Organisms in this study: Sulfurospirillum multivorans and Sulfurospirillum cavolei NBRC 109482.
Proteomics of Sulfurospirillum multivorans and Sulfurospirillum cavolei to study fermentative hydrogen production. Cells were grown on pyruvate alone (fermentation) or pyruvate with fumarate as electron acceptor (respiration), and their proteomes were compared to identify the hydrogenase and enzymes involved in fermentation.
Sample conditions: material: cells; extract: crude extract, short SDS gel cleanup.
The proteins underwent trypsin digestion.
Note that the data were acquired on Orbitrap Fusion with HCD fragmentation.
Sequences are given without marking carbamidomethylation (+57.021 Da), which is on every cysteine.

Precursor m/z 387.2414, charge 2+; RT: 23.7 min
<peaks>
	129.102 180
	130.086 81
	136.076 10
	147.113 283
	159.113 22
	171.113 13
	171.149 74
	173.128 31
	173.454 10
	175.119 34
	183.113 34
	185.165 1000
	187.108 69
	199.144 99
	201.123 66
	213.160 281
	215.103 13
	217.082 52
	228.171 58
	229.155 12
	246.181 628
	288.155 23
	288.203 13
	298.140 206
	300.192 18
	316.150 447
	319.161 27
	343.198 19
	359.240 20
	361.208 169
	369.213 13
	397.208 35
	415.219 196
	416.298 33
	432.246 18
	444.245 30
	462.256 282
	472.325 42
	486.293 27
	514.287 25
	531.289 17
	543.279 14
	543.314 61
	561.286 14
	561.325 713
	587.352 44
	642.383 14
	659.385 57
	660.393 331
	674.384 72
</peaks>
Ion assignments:
129.102 y1-H2O
130.086 y1-NH3
147.113 y1
171.149 internal VV-CO
173.128 internal VT-CO
183.113 internal VT-H2O
185.165 a2
187.108 internal DV-CO
199.144 internal VV
201.123 internal VT
213.160 b2
215.103 internal DV
217.082 internal TD
228.171 y2-H2O
229.155 y2-NH3
246.181 y2
298.140 internal VTD-H2O
300.192 internal VVT
316.150 internal VTD
343.198 y3-H2O
361.208 y3
415.219 internal VVTD
444.245 y4-H2O
462.256 y4
543.314 y5-H2O
561.325 y5
642.383 y6-H2O
660.393 y6
Proposed sequence: IVVTDVK
Conf.: firm, 99%
Monoisotopic mass: 772.4695 Da; Mass error: -1.6 ppm; Matched intensity: 90%; Backbone bonds with an ion: 6 of 6; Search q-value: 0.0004; Measured neutral mass: 772.468 Da; Stretches of unproven order: none